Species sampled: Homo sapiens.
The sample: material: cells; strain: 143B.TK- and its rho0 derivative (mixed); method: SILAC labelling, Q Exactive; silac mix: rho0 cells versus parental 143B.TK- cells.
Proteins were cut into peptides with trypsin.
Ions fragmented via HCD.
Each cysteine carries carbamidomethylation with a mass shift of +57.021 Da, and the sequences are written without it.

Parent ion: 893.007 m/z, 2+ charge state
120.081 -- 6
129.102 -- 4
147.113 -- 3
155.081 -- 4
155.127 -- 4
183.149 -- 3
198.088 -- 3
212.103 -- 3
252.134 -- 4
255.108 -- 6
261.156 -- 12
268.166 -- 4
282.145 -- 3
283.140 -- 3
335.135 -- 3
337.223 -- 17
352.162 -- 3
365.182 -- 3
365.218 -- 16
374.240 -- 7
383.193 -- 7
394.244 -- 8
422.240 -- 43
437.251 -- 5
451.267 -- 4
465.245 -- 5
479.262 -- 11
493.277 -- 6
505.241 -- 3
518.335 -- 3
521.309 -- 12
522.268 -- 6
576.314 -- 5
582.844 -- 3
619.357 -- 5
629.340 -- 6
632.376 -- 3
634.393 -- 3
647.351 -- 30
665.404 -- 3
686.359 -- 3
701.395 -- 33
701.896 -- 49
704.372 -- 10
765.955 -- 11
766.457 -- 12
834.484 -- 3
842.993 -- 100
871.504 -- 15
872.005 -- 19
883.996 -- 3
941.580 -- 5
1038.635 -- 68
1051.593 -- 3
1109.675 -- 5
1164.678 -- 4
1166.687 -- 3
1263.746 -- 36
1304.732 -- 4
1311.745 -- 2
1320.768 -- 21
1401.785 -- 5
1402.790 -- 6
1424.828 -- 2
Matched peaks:
* 147.11 = y1
* 261.16 = y2
* 374.24 = y3
* 521.31 = y4
* 634.39 = y5
* 941.58 = y8
* 1038.64 = y9
* 1109.68 = y10
* 1166.69 = y11
* 1263.75 = y12
* 632.38 = y12 2+
* 1320.77 = y13
* 765.96 = y15 2+
* 842.99 = y17 2+
* 198.09 = b2
* 255.11 = b3
* 352.16 = b4
* 465.25 = b5
* 522.27 = b6
* 129.10 = y1-H2O
* 834.48 = y17-NH3 2+
* 437.25 = a5
* 884.00 = precursor-H2O 2+
* 155.08 = internal PG
* 212.10 = internal GPG
* 252.13 = internal PGP
* 268.17 = internal GPL
* 283.14 = internal GPGA
* 365.22 = internal PGPL
* 422.24 = internal PGPLG
* 493.28 = internal PLGPGA
* 518.34 = internal PPPLL
* 665.40 = internal PPPLLF
* 120.08 = F immonium
* 766.46 = y15 2+ iso1
ID: [Carbamyl]-GPGPLGPGAPPPLLFLNK
Confidence: 99%
Competing matches: none close
Mods: carbamylation on the N-terminus
Elemental formula: C85H133N21O21
Calculated monoisotopic mass: 1783.9985 Da
Protein match: Reticulon-1 (RTN1, Q16799)
Location: 569-586
Measured neutral mass: 1783.999 Da